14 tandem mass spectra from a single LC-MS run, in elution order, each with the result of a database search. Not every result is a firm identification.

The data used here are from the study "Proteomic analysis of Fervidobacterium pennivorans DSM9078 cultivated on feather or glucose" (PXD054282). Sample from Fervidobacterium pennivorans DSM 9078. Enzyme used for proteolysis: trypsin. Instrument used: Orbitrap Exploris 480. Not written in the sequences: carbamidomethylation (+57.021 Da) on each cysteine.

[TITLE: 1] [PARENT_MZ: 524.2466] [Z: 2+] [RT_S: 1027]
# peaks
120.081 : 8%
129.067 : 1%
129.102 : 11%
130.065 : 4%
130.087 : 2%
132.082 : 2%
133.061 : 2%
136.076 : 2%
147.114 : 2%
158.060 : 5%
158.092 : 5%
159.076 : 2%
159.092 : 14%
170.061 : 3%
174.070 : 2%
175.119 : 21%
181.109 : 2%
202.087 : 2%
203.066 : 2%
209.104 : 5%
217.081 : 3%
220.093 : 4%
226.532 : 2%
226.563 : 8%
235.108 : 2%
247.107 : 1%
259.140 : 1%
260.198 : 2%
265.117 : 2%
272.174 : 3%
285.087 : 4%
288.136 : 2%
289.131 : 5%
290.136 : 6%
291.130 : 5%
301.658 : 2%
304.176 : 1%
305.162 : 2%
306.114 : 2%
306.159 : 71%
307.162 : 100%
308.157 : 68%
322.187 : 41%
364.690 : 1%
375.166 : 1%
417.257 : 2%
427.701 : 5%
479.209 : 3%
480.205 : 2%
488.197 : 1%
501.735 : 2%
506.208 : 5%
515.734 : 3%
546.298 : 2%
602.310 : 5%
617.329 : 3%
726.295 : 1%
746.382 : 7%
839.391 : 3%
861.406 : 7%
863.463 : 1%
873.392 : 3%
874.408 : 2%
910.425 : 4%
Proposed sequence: WDEAENRK
ID confidence: 90%
Competing matches: none found
Calculated mass: 1046.4781 Da; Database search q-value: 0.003; Measured neutral mass: 1046.479 Da
Labelled peaks: 129.102 -> y1-H2O, 130.087 -> y1-NH3, 147.114 -> y1, 159.092 -> W immonium, 364.690 -> y6-H2O²⁺, 417.257 -> y3, 515.734 -> precursor-NH3²⁺, 546.298 -> y4, 617.329 -> y5, 746.382 -> y6, 861.406 -> y7

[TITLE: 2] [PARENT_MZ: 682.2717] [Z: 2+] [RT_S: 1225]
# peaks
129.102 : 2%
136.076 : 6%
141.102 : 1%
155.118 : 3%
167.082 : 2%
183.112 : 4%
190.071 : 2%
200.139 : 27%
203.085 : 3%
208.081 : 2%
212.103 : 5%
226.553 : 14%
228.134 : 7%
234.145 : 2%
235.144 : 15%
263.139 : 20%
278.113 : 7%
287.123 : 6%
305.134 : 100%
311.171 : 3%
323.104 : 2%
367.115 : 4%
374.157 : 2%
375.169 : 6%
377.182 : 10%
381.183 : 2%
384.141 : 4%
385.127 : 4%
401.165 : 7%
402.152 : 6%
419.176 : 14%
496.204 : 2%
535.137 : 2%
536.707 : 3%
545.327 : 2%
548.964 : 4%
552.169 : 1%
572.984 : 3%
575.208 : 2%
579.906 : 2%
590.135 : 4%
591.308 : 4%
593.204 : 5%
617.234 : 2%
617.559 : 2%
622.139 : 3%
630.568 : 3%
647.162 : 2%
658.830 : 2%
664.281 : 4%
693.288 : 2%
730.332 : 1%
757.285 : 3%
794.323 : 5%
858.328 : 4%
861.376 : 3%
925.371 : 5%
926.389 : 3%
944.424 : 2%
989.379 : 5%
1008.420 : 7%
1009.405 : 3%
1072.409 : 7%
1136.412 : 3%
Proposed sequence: NIM[Oxidation]MTNMDM[Dioxidation]SK
ID confidence: 20%
Competing matches: NIM[Oxidation]MTNM[Dioxidation]DMSK - 20%
Measured neutral mass: 1362.529 Da
Labelled peaks for the first candidate: 129.102 -> y1-H2O, 200.139 -> a2, 228.134 -> b2, 234.145 -> y2, 311.171 -> b3-CH4SO, 375.169 -> b3, 757.285 -> y6, 858.328 -> y7, 989.379 -> y8, 1072.409 -> y9-CH4SO, 1136.412 -> y9

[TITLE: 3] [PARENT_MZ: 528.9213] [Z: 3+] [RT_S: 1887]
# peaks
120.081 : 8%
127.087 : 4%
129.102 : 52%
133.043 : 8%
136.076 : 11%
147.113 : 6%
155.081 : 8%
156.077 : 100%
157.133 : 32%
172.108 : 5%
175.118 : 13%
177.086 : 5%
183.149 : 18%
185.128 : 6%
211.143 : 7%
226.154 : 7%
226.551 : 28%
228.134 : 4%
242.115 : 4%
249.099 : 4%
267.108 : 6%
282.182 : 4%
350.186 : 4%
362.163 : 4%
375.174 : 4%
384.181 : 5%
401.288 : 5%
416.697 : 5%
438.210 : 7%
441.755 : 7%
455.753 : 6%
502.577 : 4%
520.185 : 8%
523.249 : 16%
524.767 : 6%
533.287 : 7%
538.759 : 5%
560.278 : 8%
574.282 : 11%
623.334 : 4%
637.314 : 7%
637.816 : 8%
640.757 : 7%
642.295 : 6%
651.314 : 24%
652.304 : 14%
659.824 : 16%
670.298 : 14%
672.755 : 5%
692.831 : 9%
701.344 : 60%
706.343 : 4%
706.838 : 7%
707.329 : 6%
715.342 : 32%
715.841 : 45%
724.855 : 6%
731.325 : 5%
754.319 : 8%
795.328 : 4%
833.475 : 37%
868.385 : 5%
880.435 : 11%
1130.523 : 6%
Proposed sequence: CPFDRRPFAPGQH
ID confidence: 99%
Competing matches: none found
Calculated mass: 1583.7416 Da; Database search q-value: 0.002; Measured neutral mass: 1583.742 Da
Labelled peaks: 120.081 -> F immonium, 133.043 -> a1, 156.077 -> y1, 267.108 -> y2-NH3, 416.697 -> b6²⁺, 438.210 -> y4, 520.185 -> b4, 523.249 -> precursor-NH3³⁺, 533.287 -> y9²⁺, 538.759 -> b8²⁺, 574.282 -> b9²⁺, 651.314 -> b11²⁺, 706.343 -> b12-H2O²⁺, 706.838 -> b12-NH3²⁺, 715.342 -> b12²⁺, 715.841 -> b12²⁺ iso1, 1130.523 -> b9-NH3

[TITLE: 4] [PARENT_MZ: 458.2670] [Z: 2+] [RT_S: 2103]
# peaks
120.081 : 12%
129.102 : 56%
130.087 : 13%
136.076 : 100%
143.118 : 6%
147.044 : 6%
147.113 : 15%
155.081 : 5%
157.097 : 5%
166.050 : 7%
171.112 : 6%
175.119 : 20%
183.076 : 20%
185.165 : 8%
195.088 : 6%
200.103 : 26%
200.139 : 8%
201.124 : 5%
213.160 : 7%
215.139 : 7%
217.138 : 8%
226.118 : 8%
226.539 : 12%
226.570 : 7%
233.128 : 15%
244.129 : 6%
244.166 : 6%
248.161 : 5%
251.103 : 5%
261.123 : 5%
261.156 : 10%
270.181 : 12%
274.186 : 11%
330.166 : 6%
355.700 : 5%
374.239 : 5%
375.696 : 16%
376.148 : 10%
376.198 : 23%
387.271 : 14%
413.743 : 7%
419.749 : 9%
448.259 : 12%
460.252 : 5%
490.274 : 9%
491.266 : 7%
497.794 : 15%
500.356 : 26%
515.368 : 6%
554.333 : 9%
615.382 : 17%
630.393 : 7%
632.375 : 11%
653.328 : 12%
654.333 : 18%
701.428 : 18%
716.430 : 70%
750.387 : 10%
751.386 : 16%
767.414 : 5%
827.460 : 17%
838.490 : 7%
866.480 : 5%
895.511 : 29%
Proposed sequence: AQTDLIVR
ID confidence: 99%
Competing matches: none found
Calculated mass: 914.5185 Da; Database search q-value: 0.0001; Measured neutral mass: 914.519 Da
Labelled peaks: 175.119 -> y1, 183.076 -> b2-NH3, 200.103 -> b2, 274.186 -> y2, 330.166 -> int TDL, 387.271 -> y3, 413.743 -> y7-H2O²⁺, 500.356 -> y4, 615.382 -> y5, 716.430 -> y6, 827.460 -> y7-NH3

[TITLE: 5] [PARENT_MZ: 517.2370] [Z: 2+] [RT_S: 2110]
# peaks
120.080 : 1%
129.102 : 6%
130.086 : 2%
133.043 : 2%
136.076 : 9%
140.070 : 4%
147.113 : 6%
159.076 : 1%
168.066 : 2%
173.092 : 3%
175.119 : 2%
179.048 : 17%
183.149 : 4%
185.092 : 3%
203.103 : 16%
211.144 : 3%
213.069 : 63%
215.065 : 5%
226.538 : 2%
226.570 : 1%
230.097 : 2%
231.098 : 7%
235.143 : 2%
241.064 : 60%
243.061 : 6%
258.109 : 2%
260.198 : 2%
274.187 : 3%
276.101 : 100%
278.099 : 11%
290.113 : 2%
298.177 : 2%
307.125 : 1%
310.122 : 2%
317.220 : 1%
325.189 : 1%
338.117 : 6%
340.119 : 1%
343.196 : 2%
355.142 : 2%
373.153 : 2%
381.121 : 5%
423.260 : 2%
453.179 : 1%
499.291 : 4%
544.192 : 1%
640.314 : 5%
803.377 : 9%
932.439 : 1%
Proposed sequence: TEYGCYIK
ID confidence: 85%
Competing matches: none found
Calculated mass: 1032.4586 Da; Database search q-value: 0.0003; Measured neutral mass: 1032.459 Da
Labelled peaks: 129.102 -> y1-H2O, 130.086 -> y1-NH3, 133.043 -> C(cam) immonium, 136.076 -> Y immonium, 147.113 -> y1, 203.103 -> a2, 231.098 -> b2, 260.198 -> y2, 423.260 -> y3, 640.314 -> y5, 803.377 -> y6

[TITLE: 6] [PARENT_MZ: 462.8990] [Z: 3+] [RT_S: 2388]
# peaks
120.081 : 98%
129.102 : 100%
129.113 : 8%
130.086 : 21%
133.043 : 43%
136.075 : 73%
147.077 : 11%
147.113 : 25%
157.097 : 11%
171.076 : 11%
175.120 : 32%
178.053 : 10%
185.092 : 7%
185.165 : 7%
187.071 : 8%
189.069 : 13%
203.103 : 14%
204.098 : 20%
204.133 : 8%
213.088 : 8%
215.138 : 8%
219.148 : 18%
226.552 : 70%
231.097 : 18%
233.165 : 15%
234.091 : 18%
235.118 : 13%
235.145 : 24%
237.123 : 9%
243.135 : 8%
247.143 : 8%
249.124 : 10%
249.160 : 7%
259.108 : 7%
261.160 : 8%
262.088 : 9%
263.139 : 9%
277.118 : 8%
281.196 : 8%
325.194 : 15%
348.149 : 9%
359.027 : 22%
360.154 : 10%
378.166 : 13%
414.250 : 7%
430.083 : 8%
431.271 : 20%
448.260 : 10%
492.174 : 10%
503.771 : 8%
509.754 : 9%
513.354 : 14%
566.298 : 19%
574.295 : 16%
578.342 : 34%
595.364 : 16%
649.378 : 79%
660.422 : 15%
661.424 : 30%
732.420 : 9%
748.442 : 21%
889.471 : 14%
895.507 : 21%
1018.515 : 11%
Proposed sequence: CTTEFVAFQKR
ID confidence: 99%
Competing matches: none found
Calculated mass: 1385.6762 Da; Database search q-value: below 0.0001; Measured neutral mass: 1385.675 Da
Labelled peaks: 120.081 -> F immonium, 129.113 -> R immonium, 133.043 -> a1, 175.120 -> y1, 234.091 -> a2, 262.088 -> b2, 325.194 -> y5²⁺, 360.154 -> int TEF-H2O, 378.166 -> int TEF, 414.250 -> y3-NH3, 431.271 -> y3, 448.260 -> y7²⁺, 492.174 -> b4, 503.771 -> y8-H2O²⁺, 578.342 -> y4, 649.378 -> y5, 748.442 -> y6, 895.507 -> y7

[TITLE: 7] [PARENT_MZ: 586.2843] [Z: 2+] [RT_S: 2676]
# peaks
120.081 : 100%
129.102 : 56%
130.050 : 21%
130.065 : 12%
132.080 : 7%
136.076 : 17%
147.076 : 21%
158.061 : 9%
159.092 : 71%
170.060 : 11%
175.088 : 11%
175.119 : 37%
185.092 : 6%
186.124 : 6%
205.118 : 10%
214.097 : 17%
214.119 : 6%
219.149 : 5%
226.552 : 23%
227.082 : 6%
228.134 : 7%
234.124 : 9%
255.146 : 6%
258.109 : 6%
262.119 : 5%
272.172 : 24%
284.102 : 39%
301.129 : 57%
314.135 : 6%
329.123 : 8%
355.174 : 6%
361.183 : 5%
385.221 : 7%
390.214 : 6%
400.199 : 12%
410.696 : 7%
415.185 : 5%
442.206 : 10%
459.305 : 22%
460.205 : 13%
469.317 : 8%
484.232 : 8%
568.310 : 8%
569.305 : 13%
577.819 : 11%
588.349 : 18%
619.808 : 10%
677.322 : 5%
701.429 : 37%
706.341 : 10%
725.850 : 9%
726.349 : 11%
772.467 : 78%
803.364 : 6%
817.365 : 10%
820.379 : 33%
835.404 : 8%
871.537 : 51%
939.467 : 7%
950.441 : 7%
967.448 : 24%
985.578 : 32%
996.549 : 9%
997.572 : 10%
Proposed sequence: YKEEGVNFVS
ID confidence: 25%
Competing matches: none found
Measured neutral mass: 1170.554 Da
Labelled peaks: 120.081 -> F immonium, 136.076 -> Y immonium, 205.118 -> y2, 410.696 -> b7²⁺, 484.232 -> b8²⁺, 706.341 -> b6, 803.364 -> b7-NH3, 820.379 -> b7, 950.441 -> b8-NH3, 967.448 -> b8

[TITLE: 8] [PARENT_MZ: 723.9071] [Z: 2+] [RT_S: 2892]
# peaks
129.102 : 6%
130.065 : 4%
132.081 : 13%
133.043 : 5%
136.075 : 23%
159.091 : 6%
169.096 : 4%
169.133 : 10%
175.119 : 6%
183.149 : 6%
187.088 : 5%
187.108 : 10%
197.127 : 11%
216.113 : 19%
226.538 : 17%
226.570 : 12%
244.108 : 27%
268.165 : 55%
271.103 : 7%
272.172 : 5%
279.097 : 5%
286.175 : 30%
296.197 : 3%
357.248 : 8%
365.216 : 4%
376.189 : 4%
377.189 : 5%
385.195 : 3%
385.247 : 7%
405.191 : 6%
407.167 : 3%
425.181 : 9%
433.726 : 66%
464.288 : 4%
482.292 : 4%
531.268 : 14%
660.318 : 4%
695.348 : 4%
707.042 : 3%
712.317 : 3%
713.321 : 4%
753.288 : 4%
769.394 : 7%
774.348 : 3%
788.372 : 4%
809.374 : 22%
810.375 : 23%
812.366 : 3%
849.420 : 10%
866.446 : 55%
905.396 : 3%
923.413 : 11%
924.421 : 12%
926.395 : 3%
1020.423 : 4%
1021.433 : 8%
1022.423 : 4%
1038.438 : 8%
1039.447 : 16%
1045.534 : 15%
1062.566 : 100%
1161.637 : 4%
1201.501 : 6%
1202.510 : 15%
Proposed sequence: VSVVPVPPTNRAPN
ID confidence: 90%
Competing matches: none found
Calculated mass: 1445.7991 Da; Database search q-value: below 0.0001; Measured neutral mass: 1445.800 Da
Labelled peaks: 169.096 -> b2-H2O, 169.133 -> int VP-CO, 187.108 -> b2, 197.127 -> int VP, 268.165 -> b3-H2O, 286.175 -> b3, 296.197 -> int VVP, 357.248 -> a4, 385.247 -> b4, 433.726 -> y8²⁺, 464.288 -> b5-H2O, 482.292 -> b5, 769.394 -> y7, 849.420 -> y8-NH3, 866.446 -> y8, 1045.534 -> y10-NH3, 1062.566 -> y10, 1161.637 -> y11

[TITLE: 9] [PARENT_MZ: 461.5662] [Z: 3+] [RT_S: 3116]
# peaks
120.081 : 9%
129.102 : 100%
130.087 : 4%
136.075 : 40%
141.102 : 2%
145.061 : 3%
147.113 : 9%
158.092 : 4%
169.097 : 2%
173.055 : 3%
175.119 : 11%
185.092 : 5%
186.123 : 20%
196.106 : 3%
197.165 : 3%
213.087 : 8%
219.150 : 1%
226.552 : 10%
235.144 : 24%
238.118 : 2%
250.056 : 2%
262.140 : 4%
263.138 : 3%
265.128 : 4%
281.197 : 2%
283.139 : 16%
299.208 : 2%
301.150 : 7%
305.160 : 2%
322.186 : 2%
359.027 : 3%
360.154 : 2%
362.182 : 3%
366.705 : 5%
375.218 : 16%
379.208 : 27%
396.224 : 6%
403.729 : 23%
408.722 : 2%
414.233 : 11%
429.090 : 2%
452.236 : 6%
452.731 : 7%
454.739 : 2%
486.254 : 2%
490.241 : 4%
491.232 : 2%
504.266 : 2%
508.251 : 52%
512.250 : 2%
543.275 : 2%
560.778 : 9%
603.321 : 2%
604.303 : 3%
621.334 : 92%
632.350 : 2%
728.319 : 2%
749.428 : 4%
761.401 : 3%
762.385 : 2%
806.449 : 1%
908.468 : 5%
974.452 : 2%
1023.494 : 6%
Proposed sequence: YVPDFEKEIDK
ID confidence: 99%
Competing matches: none found
Calculated mass: 1381.6765 Da; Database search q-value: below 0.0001; Measured neutral mass: 1381.677 Da
Labelled peaks: 120.081 -> F immonium, 129.102 -> y1-H2O, 130.087 -> y1-NH3, 136.075 -> Y immonium, 147.113 -> y1, 235.144 -> a2, 262.140 -> y2, 263.138 -> b2, 360.154 -> int PDF, 375.218 -> y3, 454.739 -> y7²⁺, 486.254 -> y4-H2O, 504.266 -> y4, 512.250 -> y8²⁺, 560.778 -> y9²⁺, 761.401 -> y6, 908.468 -> y7, 1023.494 -> y8

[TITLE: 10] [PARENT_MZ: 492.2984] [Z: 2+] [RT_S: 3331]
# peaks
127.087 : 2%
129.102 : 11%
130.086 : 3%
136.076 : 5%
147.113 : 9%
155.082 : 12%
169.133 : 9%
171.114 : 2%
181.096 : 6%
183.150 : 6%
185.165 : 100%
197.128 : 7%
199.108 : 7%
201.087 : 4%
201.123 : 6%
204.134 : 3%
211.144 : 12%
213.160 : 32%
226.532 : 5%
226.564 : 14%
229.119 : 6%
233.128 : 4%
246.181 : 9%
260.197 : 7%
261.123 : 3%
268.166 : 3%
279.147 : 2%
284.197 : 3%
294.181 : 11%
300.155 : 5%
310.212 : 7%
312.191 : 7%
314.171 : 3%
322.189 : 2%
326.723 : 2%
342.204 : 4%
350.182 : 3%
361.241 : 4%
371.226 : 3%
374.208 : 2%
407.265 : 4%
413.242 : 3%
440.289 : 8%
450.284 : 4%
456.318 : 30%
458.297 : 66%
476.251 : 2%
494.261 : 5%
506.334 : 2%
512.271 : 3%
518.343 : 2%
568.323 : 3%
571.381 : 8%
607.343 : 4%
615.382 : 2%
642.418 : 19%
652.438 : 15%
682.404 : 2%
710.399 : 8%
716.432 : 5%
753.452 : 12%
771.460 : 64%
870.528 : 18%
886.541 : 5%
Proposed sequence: PGITALNLGK
ID confidence: 80%
Competing matches: none found
Measured neutral mass: 982.582 Da
Labelled peaks: 127.087 -> a2, 129.102 -> y1-H2O, 130.086 -> y1-NH3, 147.113 -> y1, 155.082 -> b2, 204.134 -> y2, 268.166 -> b3, 615.382 -> y6, 716.432 -> y7, 886.541 -> y9

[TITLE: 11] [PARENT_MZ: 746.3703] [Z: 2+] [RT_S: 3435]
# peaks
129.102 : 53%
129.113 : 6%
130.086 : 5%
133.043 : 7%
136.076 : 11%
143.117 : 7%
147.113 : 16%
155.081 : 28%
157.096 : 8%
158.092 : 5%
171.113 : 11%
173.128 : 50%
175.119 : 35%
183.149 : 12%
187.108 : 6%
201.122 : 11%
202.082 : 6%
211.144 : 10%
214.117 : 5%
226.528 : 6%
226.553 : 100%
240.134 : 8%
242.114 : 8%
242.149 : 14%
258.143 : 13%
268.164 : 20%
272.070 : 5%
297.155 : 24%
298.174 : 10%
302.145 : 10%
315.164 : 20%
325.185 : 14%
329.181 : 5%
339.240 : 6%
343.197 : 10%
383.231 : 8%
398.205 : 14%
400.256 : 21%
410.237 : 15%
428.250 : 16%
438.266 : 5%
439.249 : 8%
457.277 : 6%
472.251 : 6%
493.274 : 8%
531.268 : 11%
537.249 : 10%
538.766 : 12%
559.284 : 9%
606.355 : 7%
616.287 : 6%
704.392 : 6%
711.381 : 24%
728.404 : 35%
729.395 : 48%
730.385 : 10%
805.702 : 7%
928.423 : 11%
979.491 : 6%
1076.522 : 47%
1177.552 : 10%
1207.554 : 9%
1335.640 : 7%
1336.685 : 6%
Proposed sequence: GVGTTPEQFEEGLK
ID confidence: 90%
Competing matches: none found
Calculated mass: 1490.7253 Da; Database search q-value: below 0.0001; Measured neutral mass: 1490.726 Da
Labelled peaks: 129.102 -> a2, 130.086 -> y1-NH3, 147.113 -> y1, 157.096 -> b2, 214.117 -> b3, 240.134 -> int VGT-H2O, 258.143 -> int VGT, 297.155 -> b4-H2O, 315.164 -> b4, 398.205 -> b5-H2O, 428.250 -> y4-H2O, 538.766 -> y9²⁺, 1076.522 -> y9, 1177.552 -> y10, 1335.640 -> y12

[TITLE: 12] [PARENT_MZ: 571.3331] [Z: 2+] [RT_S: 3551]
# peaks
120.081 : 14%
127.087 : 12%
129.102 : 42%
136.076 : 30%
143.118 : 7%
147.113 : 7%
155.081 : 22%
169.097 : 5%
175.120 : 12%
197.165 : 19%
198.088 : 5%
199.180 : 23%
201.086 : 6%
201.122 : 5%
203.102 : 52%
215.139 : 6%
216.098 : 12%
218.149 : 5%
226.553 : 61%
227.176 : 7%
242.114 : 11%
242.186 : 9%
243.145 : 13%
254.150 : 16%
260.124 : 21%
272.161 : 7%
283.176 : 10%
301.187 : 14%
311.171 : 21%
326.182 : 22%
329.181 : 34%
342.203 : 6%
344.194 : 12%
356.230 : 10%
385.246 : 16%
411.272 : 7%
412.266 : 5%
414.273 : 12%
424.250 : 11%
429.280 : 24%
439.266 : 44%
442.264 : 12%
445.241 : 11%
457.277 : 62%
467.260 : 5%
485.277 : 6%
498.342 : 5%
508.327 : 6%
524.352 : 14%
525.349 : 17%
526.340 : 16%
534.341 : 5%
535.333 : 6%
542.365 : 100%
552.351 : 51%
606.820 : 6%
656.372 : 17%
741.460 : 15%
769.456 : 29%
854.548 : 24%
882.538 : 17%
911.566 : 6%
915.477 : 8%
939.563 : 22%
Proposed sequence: RGETIVIIGPS
ID confidence: 60%
Competing matches: none found
Measured neutral mass: 1140.652 Da
Labelled peaks: 203.102 -> y2, 242.114 -> y3-H2O, 260.124 -> y3, 656.372 -> b6, 741.460 -> a7, 769.456 -> b7, 854.548 -> a8, 882.538 -> b8, 911.566 -> a9, 939.563 -> b9

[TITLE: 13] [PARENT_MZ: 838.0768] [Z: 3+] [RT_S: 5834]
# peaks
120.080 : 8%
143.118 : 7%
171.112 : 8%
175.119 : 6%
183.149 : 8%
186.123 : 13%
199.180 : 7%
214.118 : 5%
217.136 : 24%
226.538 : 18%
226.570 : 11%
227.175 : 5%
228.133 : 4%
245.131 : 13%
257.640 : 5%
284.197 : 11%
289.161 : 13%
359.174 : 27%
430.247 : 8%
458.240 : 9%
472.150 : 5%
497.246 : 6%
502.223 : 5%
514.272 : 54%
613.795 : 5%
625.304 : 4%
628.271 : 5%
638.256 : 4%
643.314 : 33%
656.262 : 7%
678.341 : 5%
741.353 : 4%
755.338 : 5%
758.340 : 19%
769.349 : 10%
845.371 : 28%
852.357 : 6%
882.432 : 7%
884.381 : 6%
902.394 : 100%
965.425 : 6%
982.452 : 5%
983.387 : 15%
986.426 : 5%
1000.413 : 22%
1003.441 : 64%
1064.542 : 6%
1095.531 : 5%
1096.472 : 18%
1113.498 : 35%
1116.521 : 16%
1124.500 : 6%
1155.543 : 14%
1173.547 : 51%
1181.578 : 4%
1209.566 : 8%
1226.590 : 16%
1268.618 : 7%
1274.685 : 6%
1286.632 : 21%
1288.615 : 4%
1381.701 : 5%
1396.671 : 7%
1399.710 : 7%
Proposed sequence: MLNVGD[Dehydrated]W[Oxidation]DAIIIGLTGSDEPQGGR
ID confidence: 90%
Competing matches: none found
Calculated mass: 2511.2064 Da; Measured neutral mass: 2511.209 Da
Labelled peaks: 143.118 -> int IG-CO, 171.112 -> int IG, 175.119 -> y1, 186.123 -> int NV-CO, 199.180 -> int II-CO, 214.118 -> int NV, 217.136 -> a2, 227.175 -> int II, 228.133 -> int LN, 245.131 -> b2, 257.640 -> y5²⁺, 284.197 -> int IIG, 289.161 -> y3, 359.174 -> b3, 430.247 -> a4, 458.240 -> b4, 502.223 -> y10²⁺, 514.272 -> y5, 625.304 -> y6-H2O, 643.314 -> y6, 758.340 -> y7, 845.371 -> y8, 884.381 -> y9-H2O, 902.394 -> y9, 983.387 -> b9-NH3, 1000.413 -> b9, 1003.441 -> y10, 1096.472 -> b10-NH3, 1113.498 -> b10, 1116.521 -> y11, 1155.543 -> y12-H2O, 1173.547 -> y12, 1209.566 -> b11-NH3, 1226.590 -> b11, 1268.618 -> y13-H2O, 1286.632 -> y13, 1381.701 -> y14-H2O, 1399.710 -> y14

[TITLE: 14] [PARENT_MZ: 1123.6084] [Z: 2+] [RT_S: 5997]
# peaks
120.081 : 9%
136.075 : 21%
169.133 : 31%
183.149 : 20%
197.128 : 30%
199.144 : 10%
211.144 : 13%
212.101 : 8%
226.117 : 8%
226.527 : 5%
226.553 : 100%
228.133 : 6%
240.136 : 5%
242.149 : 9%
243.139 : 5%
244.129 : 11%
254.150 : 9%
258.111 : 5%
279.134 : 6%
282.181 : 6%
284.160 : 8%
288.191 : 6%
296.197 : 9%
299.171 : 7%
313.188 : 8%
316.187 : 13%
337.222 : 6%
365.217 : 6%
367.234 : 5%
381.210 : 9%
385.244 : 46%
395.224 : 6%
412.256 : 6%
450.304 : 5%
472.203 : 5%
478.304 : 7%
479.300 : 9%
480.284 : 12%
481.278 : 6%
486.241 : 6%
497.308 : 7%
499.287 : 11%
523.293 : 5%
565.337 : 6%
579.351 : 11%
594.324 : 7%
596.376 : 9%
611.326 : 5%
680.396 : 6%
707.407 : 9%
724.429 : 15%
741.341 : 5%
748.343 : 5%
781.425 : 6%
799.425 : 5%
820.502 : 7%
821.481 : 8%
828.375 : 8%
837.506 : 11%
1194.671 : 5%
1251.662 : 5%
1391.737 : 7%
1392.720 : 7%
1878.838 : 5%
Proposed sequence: QVAIQALIAGDIDYIYNPVGL
ID confidence: 90%
Competing matches: none found
Calculated mass: 2245.1994 Da; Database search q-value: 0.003; Measured neutral mass: 2245.202 Da
Labelled peaks: 136.075 -> Y immonium, 228.133 -> b2, 242.149 -> int IAG, 254.150 -> int PVG, 288.191 -> y3, 299.171 -> b3, 313.188 -> int AIQ, 367.234 -> y4-H2O, 385.244 -> y4, 395.224 -> b4-NH3, 412.256 -> b4, 499.287 -> y5, 523.293 -> b5-NH3, 594.324 -> b6-NH3, 707.407 -> b7-NH3, 724.429 -> b7, 820.502 -> b8-NH3, 837.506 -> b8